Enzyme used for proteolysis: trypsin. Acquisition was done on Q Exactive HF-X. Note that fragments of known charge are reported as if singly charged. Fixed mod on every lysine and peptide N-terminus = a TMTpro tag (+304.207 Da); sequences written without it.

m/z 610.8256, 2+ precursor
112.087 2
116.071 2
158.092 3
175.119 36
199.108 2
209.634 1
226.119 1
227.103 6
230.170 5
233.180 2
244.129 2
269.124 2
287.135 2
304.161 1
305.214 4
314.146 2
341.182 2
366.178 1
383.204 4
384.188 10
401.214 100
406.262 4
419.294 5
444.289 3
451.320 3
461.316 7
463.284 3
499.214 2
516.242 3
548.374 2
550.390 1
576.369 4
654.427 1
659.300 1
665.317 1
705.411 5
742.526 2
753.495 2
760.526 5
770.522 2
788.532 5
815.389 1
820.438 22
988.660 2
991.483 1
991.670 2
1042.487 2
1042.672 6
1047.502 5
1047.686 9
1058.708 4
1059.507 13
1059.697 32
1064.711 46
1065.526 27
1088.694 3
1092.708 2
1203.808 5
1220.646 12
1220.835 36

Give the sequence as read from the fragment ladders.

Precursor m/z 610.8256 at 2+ works out to 1219.637 Da neutral mass.

y ladder as read from the C-terminus, with water plus a proton (19.018) as the base:
y1 175.119: +156.101 = R
y2 304.161: +129.042 = E
y3 401.214: +97.053 = P
y4 516.242: +115.028 = D
y(n) 815.389: +299.147 = a mass that would fit L/I + W
Whole peptide (MH+) minus the last y ion: 405.25 = T with the terminal +304.21

The b ladder begins at 1.007 (a proton) and is read from the N-terminus:
b1 406.262: +405.255 = T with the terminal +304.21
b2 463.284: +57.022 = G
b3 576.369: +113.085 = L/I
b4 705.411: +129.042 = E
b5 820.438: +115.027 = D
Last b -> MH+ - H2O (whole peptide): 382.20 = a stretch of undetermined residues

The match is the peptide TGLEDPER. Its calculated mass is 1219.637 Da. Note that the steps do not separate L from I.

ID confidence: almost certain
What each peak is:
112.087 R-NH3 immonium
158.092 y1-NH3
175.119 y1
199.108 PE-CO internal
227.103 PE internal
287.135 y2-NH3
304.161 y2
305.214 tag ion
383.204 y3-H2O
384.188 y3-NH3
401.214 y3
406.262 b1
463.284 b2
499.214 y4-NH3
516.242 y4
548.374 a3
576.369 b3
705.411 b4
815.389 y7
820.438 b5
1220.646 precursor